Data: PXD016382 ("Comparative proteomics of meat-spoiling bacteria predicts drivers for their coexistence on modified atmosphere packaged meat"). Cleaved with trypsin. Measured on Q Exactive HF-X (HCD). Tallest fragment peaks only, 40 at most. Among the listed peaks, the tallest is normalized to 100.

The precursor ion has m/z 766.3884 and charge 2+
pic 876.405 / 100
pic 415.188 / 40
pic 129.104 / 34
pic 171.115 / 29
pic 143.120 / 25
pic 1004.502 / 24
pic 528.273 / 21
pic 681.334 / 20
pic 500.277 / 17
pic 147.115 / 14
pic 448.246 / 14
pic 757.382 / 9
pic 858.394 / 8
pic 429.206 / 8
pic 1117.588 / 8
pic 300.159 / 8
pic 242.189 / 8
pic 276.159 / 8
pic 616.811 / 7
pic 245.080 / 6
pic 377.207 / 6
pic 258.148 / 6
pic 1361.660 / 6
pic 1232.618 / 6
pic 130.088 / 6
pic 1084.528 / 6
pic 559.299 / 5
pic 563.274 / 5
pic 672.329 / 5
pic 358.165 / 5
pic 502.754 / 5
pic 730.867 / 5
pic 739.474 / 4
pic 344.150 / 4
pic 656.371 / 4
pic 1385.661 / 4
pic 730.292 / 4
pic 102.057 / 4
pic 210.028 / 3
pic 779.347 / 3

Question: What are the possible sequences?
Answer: AVEDLKPSEDATEK (firm)

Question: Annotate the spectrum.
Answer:
imm. E 102.057
y1-H2O 129.104
y1-NH3 130.088
a2 143.120
y1 147.115
b2 171.115
int LK 242.189
int ED 245.080
y2-H2O 258.148
y2 276.159
b3 300.159
int VED 344.150
int EDL 358.165
y3 377.207
b4 415.188
y4 448.246
a5 500.277
y9++ 502.754
b5 528.273
y10++ 559.299
y5 563.274
y11++ 616.811
b6 656.371
y12-H2O++ 672.329
y12++ 681.334
y13++ 730.867
prec-H2O++ 757.382
y7 779.347
y8-H2O 858.394
y8 876.405
y9 1004.502
b10 1084.528
y10 1117.588
y11 1232.618
y12 1361.660
b13 1385.661

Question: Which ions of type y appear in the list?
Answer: y1, y2, y3, y4, y5, y7, y8, y9, y10, y11, y12 and y13.

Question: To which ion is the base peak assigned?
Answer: m/z 876.405 represents y8, namely the last 8 residues (PSEDATEK), charge 1+.